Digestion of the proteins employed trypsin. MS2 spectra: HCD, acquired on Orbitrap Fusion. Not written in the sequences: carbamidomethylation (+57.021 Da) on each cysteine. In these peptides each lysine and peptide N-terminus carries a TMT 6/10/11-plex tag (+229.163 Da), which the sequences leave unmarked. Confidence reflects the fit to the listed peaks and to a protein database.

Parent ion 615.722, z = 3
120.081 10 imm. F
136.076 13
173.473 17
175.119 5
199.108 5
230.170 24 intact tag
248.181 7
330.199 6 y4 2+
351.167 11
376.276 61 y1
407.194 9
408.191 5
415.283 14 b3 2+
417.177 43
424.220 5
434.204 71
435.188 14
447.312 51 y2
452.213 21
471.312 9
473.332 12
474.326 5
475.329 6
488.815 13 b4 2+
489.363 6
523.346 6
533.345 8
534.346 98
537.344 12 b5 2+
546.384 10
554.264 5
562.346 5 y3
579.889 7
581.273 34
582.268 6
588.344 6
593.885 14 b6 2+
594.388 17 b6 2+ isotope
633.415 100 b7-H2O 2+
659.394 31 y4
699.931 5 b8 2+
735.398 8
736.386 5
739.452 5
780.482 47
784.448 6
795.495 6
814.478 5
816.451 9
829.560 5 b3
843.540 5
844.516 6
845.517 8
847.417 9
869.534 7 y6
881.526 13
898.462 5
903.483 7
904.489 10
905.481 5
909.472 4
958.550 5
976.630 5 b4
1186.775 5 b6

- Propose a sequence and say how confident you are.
  KIEFPLPDAK
Estimated confidence: confident
Alternatives: none found
Likely also present: VCVLDSPPTVGLK/3 at m/z 615.03, with y2 489.36, y3 546.38, b3 588.34, b5 816.45, b6 903.48